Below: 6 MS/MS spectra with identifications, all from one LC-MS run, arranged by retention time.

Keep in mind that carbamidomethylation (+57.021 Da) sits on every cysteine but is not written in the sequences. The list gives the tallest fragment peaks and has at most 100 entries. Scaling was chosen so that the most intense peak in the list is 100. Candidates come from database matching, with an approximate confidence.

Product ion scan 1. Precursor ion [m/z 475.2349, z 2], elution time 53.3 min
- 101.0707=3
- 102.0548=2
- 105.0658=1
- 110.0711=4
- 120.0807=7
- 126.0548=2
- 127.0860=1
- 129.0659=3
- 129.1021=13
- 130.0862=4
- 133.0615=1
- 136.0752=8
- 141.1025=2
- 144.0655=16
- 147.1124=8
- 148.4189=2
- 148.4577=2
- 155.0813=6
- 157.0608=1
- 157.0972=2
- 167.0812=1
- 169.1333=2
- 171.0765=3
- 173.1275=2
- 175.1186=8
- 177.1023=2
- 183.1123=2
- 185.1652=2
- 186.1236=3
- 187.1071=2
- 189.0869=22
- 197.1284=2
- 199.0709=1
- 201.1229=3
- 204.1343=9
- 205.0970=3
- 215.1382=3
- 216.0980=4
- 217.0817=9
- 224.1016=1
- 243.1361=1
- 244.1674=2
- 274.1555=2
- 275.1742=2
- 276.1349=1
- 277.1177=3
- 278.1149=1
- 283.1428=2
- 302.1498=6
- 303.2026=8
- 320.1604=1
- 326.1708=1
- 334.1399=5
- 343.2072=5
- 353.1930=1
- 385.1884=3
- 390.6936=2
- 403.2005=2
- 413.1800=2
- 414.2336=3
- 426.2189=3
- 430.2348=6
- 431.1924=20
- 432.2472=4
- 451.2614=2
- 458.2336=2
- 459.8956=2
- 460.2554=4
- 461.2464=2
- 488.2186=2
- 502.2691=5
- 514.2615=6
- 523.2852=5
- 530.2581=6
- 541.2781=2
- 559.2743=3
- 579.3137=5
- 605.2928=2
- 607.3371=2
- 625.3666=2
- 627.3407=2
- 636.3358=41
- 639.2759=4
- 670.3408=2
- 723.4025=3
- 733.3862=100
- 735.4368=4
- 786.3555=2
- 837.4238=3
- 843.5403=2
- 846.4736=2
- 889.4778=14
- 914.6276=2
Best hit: DTPGFEVGK
How sure: almost certain, 99%
Fragment assignments: y7 733.3862, y6 636.3358, a2 189.0869, PGFE internal 431.1924, y1-H2O 129.1021, y2 204.1343, b2 217.0817, y1 147.1124, y3 303.2026, imm. F 120.0807, PGF internal 302.1498, PGFEV internal 530.2581, PG internal 155.0813, GFE internal 334.1399, y5 579.3137, y1-NH3 130.0862, y4 432.2472, FE internal 277.1177, y4-H2O 414.2336, GF internal 205.0970, y2-H2O 186.1236, y2-NH3 187.1071, GF-CO internal 177.1023, imm. E 102.0548, TPGF internal 403.2005, VG internal 157.0972, PG-CO internal 127.0860, b2-H2O 199.0709

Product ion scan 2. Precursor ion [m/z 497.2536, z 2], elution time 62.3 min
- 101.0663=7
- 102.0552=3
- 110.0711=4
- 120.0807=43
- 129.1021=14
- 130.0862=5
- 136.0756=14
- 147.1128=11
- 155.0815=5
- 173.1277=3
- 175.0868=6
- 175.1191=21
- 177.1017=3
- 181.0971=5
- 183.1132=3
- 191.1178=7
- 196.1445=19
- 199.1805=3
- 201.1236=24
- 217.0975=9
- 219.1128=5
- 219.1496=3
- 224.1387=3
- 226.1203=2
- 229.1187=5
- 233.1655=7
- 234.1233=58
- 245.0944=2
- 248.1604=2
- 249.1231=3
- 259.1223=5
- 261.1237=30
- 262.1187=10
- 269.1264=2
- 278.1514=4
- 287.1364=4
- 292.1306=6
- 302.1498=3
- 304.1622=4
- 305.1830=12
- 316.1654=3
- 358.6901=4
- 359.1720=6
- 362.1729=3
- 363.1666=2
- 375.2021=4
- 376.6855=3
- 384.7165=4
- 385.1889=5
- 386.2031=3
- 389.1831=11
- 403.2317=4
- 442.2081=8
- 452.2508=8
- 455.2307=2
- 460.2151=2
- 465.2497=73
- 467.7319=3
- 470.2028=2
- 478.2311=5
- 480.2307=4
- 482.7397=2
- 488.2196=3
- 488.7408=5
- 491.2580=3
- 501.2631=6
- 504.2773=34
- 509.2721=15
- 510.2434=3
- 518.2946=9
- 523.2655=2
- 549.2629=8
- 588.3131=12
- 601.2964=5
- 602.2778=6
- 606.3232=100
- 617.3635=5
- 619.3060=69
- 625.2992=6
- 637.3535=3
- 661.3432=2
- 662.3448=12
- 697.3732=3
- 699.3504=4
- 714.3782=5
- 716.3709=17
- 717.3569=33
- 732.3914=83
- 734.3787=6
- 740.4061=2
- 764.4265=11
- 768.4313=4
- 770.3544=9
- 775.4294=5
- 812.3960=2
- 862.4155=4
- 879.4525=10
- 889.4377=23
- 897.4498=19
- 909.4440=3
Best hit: NFIDTVER
How sure: almost certain, 99%
Fragment assignments: y6 732.3914, y5 619.3060, a2 234.1233, imm. F 120.0807, y4 504.2773, y1 175.1191, b2 262.1187, y7 879.4525, y5-NH3 602.2778, y6-H2O 714.3782, parent-NH3²⁺ 488.7408, y5-H2O 601.2964, y2-NH3 287.1364, b3 375.2021, y3 403.2317, y2 304.1622, imm. E 102.0552, y3-NH3 386.2031, b2-NH3 245.0944

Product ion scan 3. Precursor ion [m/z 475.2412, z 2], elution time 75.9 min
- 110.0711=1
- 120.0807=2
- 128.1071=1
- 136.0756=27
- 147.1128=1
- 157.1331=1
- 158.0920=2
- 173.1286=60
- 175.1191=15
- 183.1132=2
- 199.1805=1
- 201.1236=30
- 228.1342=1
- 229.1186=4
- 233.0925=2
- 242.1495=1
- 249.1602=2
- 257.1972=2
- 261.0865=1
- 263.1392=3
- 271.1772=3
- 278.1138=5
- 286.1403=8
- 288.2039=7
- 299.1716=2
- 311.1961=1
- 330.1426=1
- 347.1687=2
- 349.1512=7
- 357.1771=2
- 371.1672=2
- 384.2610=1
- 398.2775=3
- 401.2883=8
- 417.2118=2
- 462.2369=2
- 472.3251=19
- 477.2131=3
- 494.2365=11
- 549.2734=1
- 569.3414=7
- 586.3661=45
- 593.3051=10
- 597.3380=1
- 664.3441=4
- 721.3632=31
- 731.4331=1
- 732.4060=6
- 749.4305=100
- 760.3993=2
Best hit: DLGAVFGDR
How sure: almost certain, 99%
Fragment assignments: y7 721.3632, a2 201.1236, y1 175.1191, y4 494.2365, y5 593.3051, b3 286.1403, y6 664.3441, b2 229.1186, y4-NH3 477.2131, y3 347.1687, imm. F 120.0807, b4 357.1771, y1-NH3 158.0920, y3-NH3 330.1426, LGA internal 242.1495, GAV internal 228.1342

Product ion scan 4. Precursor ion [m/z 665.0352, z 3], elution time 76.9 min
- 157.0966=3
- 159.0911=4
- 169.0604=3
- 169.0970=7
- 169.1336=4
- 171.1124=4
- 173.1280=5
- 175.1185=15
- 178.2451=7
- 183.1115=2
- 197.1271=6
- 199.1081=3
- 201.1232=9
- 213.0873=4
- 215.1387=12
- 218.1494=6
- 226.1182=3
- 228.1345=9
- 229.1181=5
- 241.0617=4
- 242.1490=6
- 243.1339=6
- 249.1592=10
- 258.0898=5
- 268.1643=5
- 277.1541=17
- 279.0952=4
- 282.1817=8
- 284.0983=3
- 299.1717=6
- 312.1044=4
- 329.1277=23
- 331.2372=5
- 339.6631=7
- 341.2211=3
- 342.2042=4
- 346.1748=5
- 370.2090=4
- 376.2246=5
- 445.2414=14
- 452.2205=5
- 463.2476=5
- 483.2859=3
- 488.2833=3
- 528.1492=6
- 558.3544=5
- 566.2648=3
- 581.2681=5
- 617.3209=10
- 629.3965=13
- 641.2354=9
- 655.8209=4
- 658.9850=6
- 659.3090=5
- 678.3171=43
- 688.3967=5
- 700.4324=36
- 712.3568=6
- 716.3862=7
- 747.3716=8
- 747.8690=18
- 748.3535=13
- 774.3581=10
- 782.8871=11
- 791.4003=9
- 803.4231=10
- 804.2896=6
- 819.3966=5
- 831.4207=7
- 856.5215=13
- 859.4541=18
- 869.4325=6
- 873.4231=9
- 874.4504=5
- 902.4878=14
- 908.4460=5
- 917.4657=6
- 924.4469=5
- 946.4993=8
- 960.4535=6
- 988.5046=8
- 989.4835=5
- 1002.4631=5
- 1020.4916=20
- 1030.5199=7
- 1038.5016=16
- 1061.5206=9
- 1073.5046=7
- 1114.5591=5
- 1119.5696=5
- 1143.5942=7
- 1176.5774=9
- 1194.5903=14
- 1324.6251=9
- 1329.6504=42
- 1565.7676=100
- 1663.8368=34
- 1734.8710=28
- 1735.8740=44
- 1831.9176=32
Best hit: ELVMVHGASGGVGVAAVQIAK
How sure: almost certain, 99%
Fragment assignments: y7 700.4324, b11-H2O 1020.4916, b11 1038.5016, b13 1194.5903, y9 856.5215, y6 629.3965, a2 215.1387, y2-NH3 201.1232, b13-H2O 1176.5774, b2 243.1339, y2 218.1494, y5 558.3544, b12-H2O 1119.5696, y3 331.2372, b3 342.2042

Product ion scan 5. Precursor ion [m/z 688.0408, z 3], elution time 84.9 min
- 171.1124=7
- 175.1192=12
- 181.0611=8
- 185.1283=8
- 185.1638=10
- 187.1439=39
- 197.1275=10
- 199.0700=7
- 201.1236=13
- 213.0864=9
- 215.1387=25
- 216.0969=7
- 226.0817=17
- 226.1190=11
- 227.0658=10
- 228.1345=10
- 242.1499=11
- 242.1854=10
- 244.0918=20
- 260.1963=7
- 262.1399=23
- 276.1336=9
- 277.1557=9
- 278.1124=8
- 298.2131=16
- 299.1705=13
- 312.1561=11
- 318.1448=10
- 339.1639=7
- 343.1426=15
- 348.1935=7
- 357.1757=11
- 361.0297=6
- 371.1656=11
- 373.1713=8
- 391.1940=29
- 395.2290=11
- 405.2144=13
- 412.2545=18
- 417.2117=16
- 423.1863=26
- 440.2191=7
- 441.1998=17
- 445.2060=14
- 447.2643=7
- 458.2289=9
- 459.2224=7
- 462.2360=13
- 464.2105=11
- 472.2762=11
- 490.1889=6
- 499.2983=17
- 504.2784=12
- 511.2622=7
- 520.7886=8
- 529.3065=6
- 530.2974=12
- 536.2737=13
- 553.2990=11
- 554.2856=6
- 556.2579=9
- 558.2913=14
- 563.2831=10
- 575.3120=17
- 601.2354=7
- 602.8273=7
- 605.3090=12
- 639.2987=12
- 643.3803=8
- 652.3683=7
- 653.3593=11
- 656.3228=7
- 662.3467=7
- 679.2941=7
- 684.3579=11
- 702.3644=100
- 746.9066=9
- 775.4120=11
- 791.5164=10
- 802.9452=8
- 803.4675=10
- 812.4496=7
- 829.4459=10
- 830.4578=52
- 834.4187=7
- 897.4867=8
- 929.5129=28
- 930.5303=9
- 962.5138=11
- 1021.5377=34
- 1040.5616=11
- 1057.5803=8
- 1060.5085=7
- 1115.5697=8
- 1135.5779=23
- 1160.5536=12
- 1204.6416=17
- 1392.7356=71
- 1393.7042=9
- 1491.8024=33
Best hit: QDLTLVSTFQVKPTLEDK
How sure: almost certain, 99%
Fragment assignments: y6 702.3644, y12 1392.7356, y7 830.4578, LT-CO internal 187.1439, y13 1491.8024, y8 929.5129, LT internal 215.1387, y2 262.1399, b2 244.0918, b2-H2O 226.0817, y10 1204.6416, b4-NH3 441.1998, y5 605.3090, b3 357.1757, STFQ internal 464.2105, y6-H2O 684.3579, y9-NH3 1040.5616, y11²⁺ 653.3593, b5-H2O 553.2990, LT-H2O internal 197.1275, b2-NH3 227.0658, QV internal 228.1345, PTLED internal 556.2579, b4 458.2289, FQ internal 276.1336, y9 1057.5803, b10-H2O 1115.5697, y14²⁺ 802.9452, y9-NH3²⁺ 520.7886, y3-H2O 373.1713, b3-H2O 339.1639, a2 216.0969, y10²⁺ 602.8273, y7-H2O 812.4496, b4-H2O 440.2191, b6-H2O 652.3683, y9²⁺ 529.3065, b5-NH3 554.2856

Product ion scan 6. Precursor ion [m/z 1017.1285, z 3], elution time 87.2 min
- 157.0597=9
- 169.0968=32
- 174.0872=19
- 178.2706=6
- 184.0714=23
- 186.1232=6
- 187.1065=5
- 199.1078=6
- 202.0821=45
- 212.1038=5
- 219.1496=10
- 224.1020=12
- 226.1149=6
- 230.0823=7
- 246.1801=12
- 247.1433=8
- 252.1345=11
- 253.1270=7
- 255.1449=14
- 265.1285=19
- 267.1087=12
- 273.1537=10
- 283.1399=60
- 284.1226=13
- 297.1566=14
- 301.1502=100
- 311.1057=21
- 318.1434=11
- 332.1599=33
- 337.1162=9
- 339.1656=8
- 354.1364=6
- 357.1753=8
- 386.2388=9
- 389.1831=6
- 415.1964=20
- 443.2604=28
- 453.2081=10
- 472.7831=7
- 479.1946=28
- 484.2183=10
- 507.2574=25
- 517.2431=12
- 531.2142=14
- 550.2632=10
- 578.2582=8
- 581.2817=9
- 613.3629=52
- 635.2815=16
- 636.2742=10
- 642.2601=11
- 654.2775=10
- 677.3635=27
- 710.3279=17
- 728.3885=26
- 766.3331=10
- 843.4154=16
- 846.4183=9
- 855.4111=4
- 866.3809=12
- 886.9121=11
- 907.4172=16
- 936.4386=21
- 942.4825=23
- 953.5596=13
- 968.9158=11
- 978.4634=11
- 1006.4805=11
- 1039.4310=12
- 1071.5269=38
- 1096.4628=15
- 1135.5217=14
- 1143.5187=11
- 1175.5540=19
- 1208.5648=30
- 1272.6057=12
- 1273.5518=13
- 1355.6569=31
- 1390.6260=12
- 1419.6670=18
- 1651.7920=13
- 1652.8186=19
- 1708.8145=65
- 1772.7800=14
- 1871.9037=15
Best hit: NSVFSTPAYM[Oxidation]YGPAQFHEVDDGIGGM[Oxidation]VK
How sure: highly likely, 90%
Fragment assignments: b3 301.1502, y17-CH4SO 1708.8145, b3-H2O 283.1399, y7-CH4SO 613.3629, b2 202.0821, y11-CH4SO 1071.5269, PAY internal 332.1599, y13-CH4SO 1355.6569, PAYM[Oxidation] internal 479.1946, y5-CH4SO 443.2604, y7 677.3635, y8-CH4SO 728.3885, y5 507.2574, y10-CH4SO 942.4825, b2-H2O 184.0714, a2 174.0872, y13 1419.6670, y13²⁺ 710.3279, y9-CH4SO 843.4154, y9 907.4172, b10-H2O 1096.4628, PAQ internal 297.1566, y11 1135.5217, y16-CH4SO 1651.7920, b3-NH3 284.1226, y12 1272.6057, y2 246.1801, b5-H2O 517.2431, YGP internal 318.1434, PAYM[Oxidation]Y internal 642.2601, y10 1006.4805, y17²⁺ 886.9121, a3 273.1537, PAQFH internal 581.2817, y4-CH4SO 386.2388, STPA internal 357.1753, YGPA internal 389.1831

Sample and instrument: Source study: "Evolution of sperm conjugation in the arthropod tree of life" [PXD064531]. Sample conditions: organism: Cuerna striata; material: spermatostyles (pooled from several males); extract: SDS-PAGE gel slice, in-gel tryptic digest; fraction: gel slice 3. Cleavage enzyme: trypsin. Acquisition was done on Orbitrap Fusion Lumos.